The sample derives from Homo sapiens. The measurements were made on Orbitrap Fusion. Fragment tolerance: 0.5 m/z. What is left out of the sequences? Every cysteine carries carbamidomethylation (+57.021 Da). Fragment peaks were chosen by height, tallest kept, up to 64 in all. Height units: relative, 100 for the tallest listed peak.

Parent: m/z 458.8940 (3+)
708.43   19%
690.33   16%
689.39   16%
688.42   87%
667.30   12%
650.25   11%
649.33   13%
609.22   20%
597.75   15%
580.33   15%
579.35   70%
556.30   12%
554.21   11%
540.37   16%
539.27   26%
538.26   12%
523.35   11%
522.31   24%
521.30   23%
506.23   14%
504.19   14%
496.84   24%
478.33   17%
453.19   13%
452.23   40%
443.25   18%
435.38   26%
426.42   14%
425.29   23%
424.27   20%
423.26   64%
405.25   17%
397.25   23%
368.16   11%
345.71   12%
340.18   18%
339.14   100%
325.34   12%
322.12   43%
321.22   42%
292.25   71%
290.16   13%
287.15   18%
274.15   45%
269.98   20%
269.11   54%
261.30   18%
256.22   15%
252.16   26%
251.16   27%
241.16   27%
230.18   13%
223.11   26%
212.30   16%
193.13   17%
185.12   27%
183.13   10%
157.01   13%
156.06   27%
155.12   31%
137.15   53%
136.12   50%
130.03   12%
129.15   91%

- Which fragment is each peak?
  y1 +K[Label:13C(6)15N(2)] at 155.12, y2 +H at 292.25, y3 +M at 423.26, y4 +V at 522.31, y5 +G at 579.35, y6 +E at 708.43, b3 +SNH at 339.14, b4 +I at 452.23, b5 +S at 539.27, b6 +Q at 667.30, y1-H2O at 137.15, y2-H2O at 274.15, y3-H2O at 405.25, b3-NH3 at 322.12, b5-H2O at 521.30, b6-H2O at 649.33, y3 M+1 at 424.27, b4 M+1 at 453.19, y4 M+1 at 523.35, y5 M+1 at 580.33

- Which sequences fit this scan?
  SNHISQEGVMHK[Label:13C(6)15N(2)] 0.99

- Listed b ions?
  b3, b4, b5 and b6.

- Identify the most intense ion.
  The peak at m/z 339.14 is assigned to b3, which represents the first 3 residues (SNH), charge 1+.

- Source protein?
  Ubiquitin carboxyl-terminal hydrolase 16 (USP16, Q9Y5T5), residues 495 to 506.